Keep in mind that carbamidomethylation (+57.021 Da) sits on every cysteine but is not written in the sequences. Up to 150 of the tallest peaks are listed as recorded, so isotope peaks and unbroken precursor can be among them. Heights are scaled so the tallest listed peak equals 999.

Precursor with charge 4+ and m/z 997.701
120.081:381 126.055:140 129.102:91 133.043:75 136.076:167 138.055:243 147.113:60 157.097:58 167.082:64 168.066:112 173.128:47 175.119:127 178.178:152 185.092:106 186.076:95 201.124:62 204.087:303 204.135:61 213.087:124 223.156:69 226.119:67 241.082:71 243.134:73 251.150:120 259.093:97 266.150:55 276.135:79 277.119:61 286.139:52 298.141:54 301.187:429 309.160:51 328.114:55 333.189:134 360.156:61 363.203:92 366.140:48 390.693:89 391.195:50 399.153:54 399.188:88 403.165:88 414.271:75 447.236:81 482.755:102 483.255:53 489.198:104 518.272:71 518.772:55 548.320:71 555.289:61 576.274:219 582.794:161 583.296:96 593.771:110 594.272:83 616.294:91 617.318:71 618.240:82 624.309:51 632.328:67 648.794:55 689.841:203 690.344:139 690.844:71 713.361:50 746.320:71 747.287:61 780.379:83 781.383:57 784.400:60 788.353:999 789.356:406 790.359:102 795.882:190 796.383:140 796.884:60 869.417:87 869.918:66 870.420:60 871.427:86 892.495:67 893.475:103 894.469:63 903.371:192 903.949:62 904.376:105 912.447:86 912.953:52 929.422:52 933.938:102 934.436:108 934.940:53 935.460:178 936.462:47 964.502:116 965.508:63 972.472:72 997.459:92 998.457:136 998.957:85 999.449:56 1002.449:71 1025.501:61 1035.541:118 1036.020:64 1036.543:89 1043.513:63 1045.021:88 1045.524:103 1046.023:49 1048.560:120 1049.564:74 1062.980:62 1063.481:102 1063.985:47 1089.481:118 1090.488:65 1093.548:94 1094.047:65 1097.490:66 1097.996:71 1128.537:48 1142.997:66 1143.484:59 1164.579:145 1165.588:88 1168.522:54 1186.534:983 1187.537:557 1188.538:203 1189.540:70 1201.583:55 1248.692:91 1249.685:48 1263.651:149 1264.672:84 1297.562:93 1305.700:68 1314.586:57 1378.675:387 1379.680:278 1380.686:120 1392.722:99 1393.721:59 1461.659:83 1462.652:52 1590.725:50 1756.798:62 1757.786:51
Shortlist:
1. HLATGHYLAAEVDPDFEEECLEFQPSVDPDQDASR [0.99]
Matched intensity: 65%
Cleavages seen: 23 of 34
Precursor neutral mass: 3986.775 Da
Order taken from the database: H1-L2, A3-H6, P14-D15, L21-E22, V27-D28, P29-D30, Q31-D32, A33-S34
Ions assigned:
120.081	F immonium
133.043	C(cam) immonium
136.076	Y immonium
167.082	internal PS-H2O
175.119	y1
185.092	internal PS
213.087	internal DP
223.156	a2
226.119	internal QP
241.082	internal EE-H2O
243.134	internal LE
251.150	b2
259.093	internal EE
276.135	internal FQ
277.119	internal FE
309.160	b6(2+)
328.114	internal DPD
333.189	y3
360.156	internal PDF
390.693	b7(2+)
391.195	b7(2+) iso1
399.188	internal PSVD
403.165	internal ECL
447.236	b8(2+)
482.755	b9(2+)
483.255	b9(2+) iso1
489.198	internal PDFE
518.272	b10(2+)
518.772	b10(2+) iso1
576.274	y5
582.794	b11(2+)
583.296	b11(2+) iso1
593.771	y11(2+)
594.272	y11(2+) iso1
617.318	b6
618.240	internal PDFEE
632.328	b12(2+)
648.794	y12-H2O(2+)
689.841	b13(2+)
690.344	b13(2+) iso1
690.844	b13(2+) iso2
747.287	internal PDFEEE
780.379	b7
781.383	b7 iso1
788.353	y7
789.356	y7 iso1
790.359	y7 iso2
795.882	b15(2+)
796.383	b15(2+) iso1
796.884	b15(2+) iso2
869.417	b16(2+)
869.918	b16(2+) iso1
870.420	b16(2+) iso2
933.938	b17(2+)
934.436	b17(2+) iso1
934.940	b17(2+) iso2
964.502	b9
965.508	b9 iso1
1002.449	y9
1035.541	b10
1036.543	b10 iso1
1062.980	b19(2+)
1063.481	b19(2+) iso1
1063.985	b19(2+) iso2
1089.481	y10
1090.488	y10 iso1
1142.997	b20(2+)
1164.579	b11
1165.588	b11 iso1
1168.522	y11-H2O
1186.534	y11
1187.537	y11 iso1
1188.538	y11 iso2
1189.540	y11 iso3
1263.651	b12
1297.562	y12-NH3
1314.586	y12
1378.675	b13
1379.680	b13 iso1
1380.686	b13 iso2
1461.659	y13
1462.652	y13 iso1
Likely also present: VGESTESGTVIFCDVLPGK, charge 2, m/z 998.00; its peaks: y1 147.113, b2 157.097, y2 204.135, b3 286.139, y3 301.187, y4 414.271, y8 935.460, y13 1392.722

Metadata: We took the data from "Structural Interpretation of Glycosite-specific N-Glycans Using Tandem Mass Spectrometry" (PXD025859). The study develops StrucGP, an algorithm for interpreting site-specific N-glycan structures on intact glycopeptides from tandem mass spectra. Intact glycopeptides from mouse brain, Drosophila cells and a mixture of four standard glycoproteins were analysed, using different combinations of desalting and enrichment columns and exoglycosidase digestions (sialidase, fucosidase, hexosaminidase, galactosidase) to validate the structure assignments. Conditions of this sample: organism: Mus musculus; material: brain; treatment: untreated; extract: MAX glycopeptide enrichment. Digestion: trypsin. The mass spectrometer used was Orbitrap Fusion Lumos, with HCD as the fragmentation method.